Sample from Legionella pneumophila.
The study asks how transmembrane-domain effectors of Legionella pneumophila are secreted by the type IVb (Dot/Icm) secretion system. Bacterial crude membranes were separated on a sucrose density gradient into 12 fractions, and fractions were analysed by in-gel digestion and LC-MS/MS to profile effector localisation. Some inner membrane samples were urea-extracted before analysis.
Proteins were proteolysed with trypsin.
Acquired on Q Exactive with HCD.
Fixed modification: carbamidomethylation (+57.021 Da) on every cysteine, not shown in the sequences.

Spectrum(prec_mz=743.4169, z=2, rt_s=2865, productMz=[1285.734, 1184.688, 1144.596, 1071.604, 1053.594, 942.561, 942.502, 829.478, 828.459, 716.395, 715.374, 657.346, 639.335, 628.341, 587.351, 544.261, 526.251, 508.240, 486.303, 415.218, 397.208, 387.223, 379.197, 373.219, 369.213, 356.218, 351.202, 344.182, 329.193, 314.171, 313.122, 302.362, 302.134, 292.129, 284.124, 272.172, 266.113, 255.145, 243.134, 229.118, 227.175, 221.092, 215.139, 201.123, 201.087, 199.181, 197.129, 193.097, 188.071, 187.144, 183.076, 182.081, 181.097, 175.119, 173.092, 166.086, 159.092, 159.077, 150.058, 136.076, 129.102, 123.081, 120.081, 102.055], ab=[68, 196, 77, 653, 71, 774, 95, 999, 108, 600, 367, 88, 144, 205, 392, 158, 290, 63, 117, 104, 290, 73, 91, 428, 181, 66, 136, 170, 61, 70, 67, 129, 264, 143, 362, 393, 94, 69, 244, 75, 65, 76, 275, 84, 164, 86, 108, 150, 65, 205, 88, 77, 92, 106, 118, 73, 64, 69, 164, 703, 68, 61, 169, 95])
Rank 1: EATLEILETLTPR
Probability correct: 0.90
Formula: C65H112N16O23 | Matched intensity: 68% | Bonds covered: 11 of 12 | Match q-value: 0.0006 | Order not fixed by the main ion series: E1-A2
Marked peaks:
102.055  a1
173.092  a2
175.119  y1
183.076  b2-H2O
187.144  int. TL-CO
197.129  int. TL-H2O
199.181  int. IL-CO
201.087  b2
215.139  int. TL
227.175  int. IL
243.134  int. LE
255.145  y2-NH3
272.172  y2
284.124  b3-H2O
302.134  b3
344.182  int. TLE
356.218  int. LEI
373.219  y3
387.223  a4
397.208  b4-H2O
415.218  b4
486.303  y4
526.251  b5-H2O
544.261  b5
587.351  y5
639.335  b6-H2O
657.346  b6
716.395  y6
829.478  y7
942.561  y8
1053.594  y9-H2O
1071.604  y9
1184.688  y10
1285.734  y11